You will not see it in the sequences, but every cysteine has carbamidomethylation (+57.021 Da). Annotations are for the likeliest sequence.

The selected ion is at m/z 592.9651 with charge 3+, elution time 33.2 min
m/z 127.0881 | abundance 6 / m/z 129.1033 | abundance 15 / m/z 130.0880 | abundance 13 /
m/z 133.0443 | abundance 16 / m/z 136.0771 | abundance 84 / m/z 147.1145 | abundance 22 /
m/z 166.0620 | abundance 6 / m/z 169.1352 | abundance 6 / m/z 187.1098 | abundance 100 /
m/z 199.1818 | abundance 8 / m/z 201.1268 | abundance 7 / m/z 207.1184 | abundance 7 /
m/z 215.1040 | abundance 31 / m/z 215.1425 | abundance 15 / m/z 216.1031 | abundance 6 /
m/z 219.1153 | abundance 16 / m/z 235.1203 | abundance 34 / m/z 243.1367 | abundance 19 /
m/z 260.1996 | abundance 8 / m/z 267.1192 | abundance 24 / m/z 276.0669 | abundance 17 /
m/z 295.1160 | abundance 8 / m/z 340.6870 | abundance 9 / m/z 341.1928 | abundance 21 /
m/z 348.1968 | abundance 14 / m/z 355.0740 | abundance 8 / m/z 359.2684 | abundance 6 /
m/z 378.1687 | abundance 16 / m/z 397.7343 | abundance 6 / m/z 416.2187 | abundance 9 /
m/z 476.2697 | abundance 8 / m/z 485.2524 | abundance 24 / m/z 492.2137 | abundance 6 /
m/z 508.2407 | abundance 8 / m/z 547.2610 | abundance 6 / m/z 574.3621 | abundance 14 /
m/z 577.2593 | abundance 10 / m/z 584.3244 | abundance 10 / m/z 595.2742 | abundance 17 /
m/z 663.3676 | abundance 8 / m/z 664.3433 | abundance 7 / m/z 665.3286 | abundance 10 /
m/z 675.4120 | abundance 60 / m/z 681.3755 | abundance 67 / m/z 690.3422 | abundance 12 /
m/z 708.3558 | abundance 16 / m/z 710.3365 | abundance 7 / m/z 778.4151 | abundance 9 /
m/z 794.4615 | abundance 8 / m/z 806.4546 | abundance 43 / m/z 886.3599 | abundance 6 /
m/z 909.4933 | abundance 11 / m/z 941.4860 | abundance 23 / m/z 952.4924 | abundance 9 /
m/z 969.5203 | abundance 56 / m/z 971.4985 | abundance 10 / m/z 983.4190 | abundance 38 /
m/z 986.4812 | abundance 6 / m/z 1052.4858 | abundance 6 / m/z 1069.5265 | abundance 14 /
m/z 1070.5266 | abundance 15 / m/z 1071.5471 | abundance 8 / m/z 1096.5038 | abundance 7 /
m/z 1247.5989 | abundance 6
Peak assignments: 681.3755 y6+ | 983.4190 b8+ | 235.1203 b2+ | 485.2524 y4+ | 147.1145 y1+ | 341.1928 y6++ | 595.2742 b5+ | 133.0443 immonium C(cam) | 708.3558 b6+ | 1070.5266 y9+ isotope | 129.1033 y1-H2O+ | 348.1968 y3+ | 1069.5265 y9+ | 130.0880 y1-NH3+ | 690.3422 b6-H2O+ | 909.4933 y8+ | 577.2593 b5-H2O+ | 584.3244 y5+ | 508.2407 b4+ | 794.4615 y7+ | 663.3676 y6-H2O+ | 664.3433 y6-NH3+ | 1096.5038 b9+ | 397.7343 y7++ | 492.2137 b8++ | 1052.4858 y9-NH3+
Call: PHLCSICDLPVHSNK
Assignment confidence: 99%
Modified residues: only the fixed ones
Calculated monoisotopic mass: 1775.8447 Da
Protein match: Matrin-3 (MATR3, P43243)
Location: 290-304
Taxon: Homo sapiens
Neutral mass: 1775.873 Da

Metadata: The sample was sourced from Homo sapiens. Urea lysis, FASP trypsin digestion; nanoLC (EASY nLC 1200, 30 cm C18, 150 min gradient) on Q Exactive HF-X, data-dependent acquisition, HCD top 60. Experimental condition: strain: HK-2; material: cells. For digestion, trypsin was used. The peptide ions were fragmented by HCD.